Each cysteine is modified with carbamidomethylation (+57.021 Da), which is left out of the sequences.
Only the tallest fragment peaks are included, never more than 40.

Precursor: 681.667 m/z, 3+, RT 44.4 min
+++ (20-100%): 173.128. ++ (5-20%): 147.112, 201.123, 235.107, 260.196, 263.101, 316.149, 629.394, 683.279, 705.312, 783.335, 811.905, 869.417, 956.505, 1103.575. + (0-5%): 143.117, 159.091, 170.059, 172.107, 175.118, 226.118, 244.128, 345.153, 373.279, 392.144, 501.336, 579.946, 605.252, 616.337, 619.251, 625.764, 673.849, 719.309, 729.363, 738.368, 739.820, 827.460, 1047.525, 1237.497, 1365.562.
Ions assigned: none made
Top candidate: unassigned

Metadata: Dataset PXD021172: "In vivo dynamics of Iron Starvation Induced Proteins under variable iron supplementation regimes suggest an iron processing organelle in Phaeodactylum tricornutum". The specimen is from Phaeodactylum tricornutum. Experimental condition: material: cells. Protease: trypsin. Instrument = Q Exactive Plus.